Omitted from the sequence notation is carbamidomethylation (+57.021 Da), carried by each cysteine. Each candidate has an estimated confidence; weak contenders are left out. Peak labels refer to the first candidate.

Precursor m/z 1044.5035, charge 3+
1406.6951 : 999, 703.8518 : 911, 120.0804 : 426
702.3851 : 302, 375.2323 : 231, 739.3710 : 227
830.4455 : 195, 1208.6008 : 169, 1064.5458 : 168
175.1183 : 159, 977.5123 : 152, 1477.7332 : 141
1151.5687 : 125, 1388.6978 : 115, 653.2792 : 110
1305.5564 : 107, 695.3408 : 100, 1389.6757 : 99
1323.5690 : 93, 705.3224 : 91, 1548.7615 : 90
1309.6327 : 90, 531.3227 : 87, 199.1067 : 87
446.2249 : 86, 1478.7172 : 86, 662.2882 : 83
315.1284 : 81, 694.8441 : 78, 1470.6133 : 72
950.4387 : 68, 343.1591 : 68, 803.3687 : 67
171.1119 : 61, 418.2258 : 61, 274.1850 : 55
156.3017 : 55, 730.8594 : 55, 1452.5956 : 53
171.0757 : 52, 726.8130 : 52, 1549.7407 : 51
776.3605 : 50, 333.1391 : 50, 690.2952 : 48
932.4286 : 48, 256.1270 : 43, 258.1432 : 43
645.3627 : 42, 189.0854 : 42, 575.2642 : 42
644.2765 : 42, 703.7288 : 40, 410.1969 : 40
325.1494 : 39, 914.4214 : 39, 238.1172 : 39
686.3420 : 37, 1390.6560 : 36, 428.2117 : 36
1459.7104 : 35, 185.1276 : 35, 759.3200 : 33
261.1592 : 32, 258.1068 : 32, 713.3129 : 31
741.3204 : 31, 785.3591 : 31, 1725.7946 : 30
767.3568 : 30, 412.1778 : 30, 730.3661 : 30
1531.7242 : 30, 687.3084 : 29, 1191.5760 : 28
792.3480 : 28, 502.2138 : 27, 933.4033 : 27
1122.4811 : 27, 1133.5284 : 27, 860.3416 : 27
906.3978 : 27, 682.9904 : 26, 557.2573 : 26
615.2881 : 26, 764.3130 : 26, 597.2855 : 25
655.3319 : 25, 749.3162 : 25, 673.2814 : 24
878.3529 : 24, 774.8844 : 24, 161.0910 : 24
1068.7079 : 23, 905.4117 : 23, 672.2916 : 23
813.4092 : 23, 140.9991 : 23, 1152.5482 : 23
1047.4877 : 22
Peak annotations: 120.0804 immonium F | 161.0910 a2+ | 171.0757 b2-H2O+ | 171.1119 internal GI | 175.1183 y1+ | 185.1276 internal LA | 189.0854 b2+ | 199.1067 internal PT | 238.1172 internal PTG-H2O | 256.1270 internal PTG | 258.1068 b3-H2O+ | 258.1432 internal SGI | 261.1592 internal LF | 274.1850 y2+ | 315.1284 b4-H2O+ | 333.1391 b4+ | 343.1591 internal PTGS | 375.2323 y3+ | 418.2258 a5+ | 428.2117 b5-H2O+ | 446.2249 b5+ | 531.3227 y5+ | 557.2573 b6-H2O+ | 575.2642 b6+ | 645.3627 y6+ | 655.3319 y13++ | 672.2916 b7-H2O+ | 690.2952 b7+ | 694.8441 y14-H2O++ | 695.3408 y14-NH3++ | 702.3851 y7+ | 703.8518 y14++ | 730.3661 y15-H2O++ | 730.8594 y15-NH3++ | 739.3710 y15++ | 774.8844 y16++ | 785.3591 b8-H2O+ | 803.3687 b8+ | 813.4092 y8-NH3+ | 830.4455 y8+ | 932.4286 b9-H2O+ | 950.4387 b9+ | 977.5123 y9+ | 1064.5458 y10+ | 1122.4811 b11+ | 1151.5687 y11+ | 1191.5760 y12-NH3+ | 1208.6008 y12+ | 1305.5564 b13-H2O+ | 1309.6327 y13+ | 1323.5690 b13+ | 1388.6978 y14-H2O+ | 1389.6757 y14-NH3+ | 1406.6951 y14+ | 1459.7104 y15-H2O+ | 1470.6133 b14+ | 1477.7332 y15+ | 1531.7242 y16-NH3+ | 1548.7615 y16+ | 1725.7946 b17+
Interpretation: STSGIEDLFGDNSFLAAPTGSSFQGNGVTVR
Assignment confidence: firm
Modifications: none
Formula: C135H207N37O49
Calculated mass: 3130.4843 Da
Precursor mass error: +1.4 ppm
Bonds covered: 25 of 30
Precursor neutral mass: 3130.489 Da

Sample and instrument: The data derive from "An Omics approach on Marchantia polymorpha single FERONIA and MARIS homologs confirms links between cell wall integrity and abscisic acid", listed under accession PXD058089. Biological source: Marchantia polymorpha. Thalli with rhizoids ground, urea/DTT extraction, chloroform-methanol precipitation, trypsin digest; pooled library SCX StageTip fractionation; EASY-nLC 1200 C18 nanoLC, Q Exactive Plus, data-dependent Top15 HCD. Sample conditions: run type: fraction series; material: thallus with rhizoids; pooled conditions: Tak-1, Tak-2, Mpfer-1, Mpmri-1; extract: strong cation exchange fractionation; fraction: SCX fraction 6. Digestion protease: trypsin. Tandem mass spectra were obtained on Q Exactive Plus by means of HCD fragmentation.